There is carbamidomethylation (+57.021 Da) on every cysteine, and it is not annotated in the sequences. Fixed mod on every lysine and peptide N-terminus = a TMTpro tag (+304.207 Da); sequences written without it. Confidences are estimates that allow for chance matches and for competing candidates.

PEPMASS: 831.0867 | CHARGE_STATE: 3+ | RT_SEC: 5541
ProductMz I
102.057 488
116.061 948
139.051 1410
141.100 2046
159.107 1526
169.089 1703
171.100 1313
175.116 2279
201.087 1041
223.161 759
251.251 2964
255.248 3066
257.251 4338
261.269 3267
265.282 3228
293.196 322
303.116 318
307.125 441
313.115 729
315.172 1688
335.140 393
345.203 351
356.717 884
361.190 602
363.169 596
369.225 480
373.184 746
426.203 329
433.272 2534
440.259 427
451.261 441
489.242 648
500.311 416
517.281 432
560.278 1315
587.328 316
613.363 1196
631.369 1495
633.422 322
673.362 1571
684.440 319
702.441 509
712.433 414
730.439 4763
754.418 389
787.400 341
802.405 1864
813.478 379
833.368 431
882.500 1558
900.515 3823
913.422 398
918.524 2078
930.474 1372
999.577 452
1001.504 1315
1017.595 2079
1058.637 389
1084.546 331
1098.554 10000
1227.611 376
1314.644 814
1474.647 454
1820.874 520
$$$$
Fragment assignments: 175.116 is y1, 489.242 is y4, 560.278 is y5, 673.362 is y6, 802.405 is y7, 930.474 is y8, 1001.504 is y9, 1098.554 is y10, 1227.611 is y11, 1314.644 is y12, 1474.647 is y13, 433.272 is b1, 631.369 is b3, 730.439 is b4, 918.524 is b6, 1017.595 is b7, 913.422 is y8-NH3, 613.363 is b3-H2O, 712.433 is b4-H2O, 813.478 is b5-H2O, 900.515 is b6-H2O, 999.577 is b7-H2O, 201.087 is internal AE
Candidate sequences:
* QPTVTSVCSEPAQELAEGQR - confident
Modifications: only the fixed ones | Error: +1.5 ppm | Explained intensity: 50% | Cleavages seen: 15 of 19

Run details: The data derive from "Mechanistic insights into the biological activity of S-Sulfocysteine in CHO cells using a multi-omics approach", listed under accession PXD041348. organism=Cricetulus griseus. Sample conditions: run type: fraction series; strain: CHO-K1 GS; material: cells; extract: tryptic peptides, high pH reversed-phase fraction; fraction: fraction 1. Proteins were digested with trypsin. Acquisition instrument: timsTOF Pro.